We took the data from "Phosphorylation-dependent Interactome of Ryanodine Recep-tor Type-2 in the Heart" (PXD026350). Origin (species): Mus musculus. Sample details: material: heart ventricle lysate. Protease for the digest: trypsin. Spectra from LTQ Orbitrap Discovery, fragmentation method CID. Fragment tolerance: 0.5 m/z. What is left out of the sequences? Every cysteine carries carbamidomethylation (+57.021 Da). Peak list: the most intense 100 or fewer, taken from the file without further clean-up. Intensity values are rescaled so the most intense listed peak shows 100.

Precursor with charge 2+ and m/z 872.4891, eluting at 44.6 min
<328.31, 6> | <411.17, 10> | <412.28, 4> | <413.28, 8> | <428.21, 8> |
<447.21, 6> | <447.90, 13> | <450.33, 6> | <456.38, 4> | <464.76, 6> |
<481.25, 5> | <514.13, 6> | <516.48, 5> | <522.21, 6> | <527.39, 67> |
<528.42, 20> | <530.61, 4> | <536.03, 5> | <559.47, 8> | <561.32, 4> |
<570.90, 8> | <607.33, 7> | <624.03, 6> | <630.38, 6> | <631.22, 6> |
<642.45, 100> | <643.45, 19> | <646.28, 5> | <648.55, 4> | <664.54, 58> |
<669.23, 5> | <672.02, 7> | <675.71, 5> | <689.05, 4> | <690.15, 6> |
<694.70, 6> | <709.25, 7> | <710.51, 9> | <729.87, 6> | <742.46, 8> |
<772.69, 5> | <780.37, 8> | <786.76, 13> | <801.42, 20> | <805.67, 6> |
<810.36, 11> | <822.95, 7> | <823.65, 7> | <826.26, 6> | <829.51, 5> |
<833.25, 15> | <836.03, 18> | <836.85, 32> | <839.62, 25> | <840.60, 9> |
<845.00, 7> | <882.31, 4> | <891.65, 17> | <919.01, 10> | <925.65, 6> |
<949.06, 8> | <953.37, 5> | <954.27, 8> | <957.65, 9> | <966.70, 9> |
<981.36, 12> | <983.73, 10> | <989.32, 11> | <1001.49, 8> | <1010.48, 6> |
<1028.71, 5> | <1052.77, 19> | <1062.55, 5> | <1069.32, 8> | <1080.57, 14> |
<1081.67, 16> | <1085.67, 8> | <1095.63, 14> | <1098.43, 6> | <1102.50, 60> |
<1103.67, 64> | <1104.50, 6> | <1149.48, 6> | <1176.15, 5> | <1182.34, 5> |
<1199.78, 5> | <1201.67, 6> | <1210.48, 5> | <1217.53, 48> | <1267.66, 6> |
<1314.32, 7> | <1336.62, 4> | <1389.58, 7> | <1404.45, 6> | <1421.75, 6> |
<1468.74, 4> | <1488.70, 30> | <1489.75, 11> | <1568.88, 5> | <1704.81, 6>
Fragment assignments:
664.54  y6
989.32  y9 +ILV
1102.50  y10 +L
1217.53  y11 +D
1389.58  y13 +GD
1488.70  y14 +V
822.95  y15 2+ +R
527.39  b5
642.45  b6 +D
981.36  b9 +LIL
1080.57  b10 +V
646.28  y6-H2O
1085.67  y10-NH3
1062.55  b10-H2O
1149.48  b11-H2O
1336.62  b13-NH3
528.42  b5 isotope
643.45  b6 isotope
1489.75  y14 isotope
Matches:
1. VRVGDDLILVSVSSER - 99%
Formula: C74H130N22O26
Calculated mass: 1742.9527 Da
Share of listed intensity explained: 41%
Bonds covered: 8 of 15